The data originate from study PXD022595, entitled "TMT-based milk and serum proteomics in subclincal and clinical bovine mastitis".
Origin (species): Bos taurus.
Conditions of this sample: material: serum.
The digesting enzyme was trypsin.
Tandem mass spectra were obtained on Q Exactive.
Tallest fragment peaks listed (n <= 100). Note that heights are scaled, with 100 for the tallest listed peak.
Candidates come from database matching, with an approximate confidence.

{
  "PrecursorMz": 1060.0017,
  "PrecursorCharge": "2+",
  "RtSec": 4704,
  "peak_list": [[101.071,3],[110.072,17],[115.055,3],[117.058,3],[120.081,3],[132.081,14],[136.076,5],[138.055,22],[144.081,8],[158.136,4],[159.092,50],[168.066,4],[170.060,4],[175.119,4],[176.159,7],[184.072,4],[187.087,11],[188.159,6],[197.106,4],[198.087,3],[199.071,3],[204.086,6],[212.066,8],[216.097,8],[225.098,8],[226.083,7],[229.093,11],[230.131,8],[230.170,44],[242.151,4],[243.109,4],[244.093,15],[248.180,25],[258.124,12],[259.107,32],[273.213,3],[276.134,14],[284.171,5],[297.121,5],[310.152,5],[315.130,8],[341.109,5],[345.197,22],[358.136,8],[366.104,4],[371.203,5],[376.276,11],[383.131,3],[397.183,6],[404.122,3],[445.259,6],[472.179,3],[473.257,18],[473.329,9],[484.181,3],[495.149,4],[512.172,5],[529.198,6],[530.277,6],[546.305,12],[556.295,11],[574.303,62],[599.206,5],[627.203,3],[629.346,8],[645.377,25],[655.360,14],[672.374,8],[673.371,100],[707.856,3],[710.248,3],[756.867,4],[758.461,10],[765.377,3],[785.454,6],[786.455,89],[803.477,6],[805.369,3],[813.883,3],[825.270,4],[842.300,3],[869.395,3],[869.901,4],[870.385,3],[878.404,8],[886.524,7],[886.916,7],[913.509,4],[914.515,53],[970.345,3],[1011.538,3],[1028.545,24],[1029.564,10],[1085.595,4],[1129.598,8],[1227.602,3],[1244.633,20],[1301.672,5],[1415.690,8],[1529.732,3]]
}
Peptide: [+229.1629]-DQTVIQNTDGNNNEAWA (99%)
Modifications: a TMT 6/10/11-plex tag on the N-terminus | Mass error: +3.4 ppm | Share of listed intensity explained: 63% | Backbone bonds with an ion: 12 of 16 | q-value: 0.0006 | Protein: Serotransferrin (TF, Q29443) | Residues: 561-577 | Taxon: Bos taurus | Cleavage: one end was not made by the enzyme
Fragment matches: imm(Q) = 101.071, imm(W) = 159.092, internal NT-H2O = 198.087, internal NT = 216.097, internal NE-H2O = 226.083, internal NN = 229.093, intact tag = 230.170, internal IQ = 242.151, internal QN = 243.109, internal NE = 244.093, y2-H2O = 258.124, y2 = 276.134, internal NEA-H2O = 297.121, internal NEA = 315.130, b1 = 345.197, internal NNE = 358.136, a2 = 445.259, internal NNNE = 472.179, b2 = 473.257, a3 = 546.305, b3-H2O = 556.295, b3 = 574.303, a4 = 645.377, b4-H2O = 655.360, b4 = 673.371, a5 = 758.461, b5 = 786.455, a6 = 886.524, b6 = 914.515, b7-NH3 = 1011.538, b7 = 1028.545, b8 = 1129.598, b9-NH3 = 1227.602, b9 = 1244.633, b11 = 1415.690, b12 = 1529.732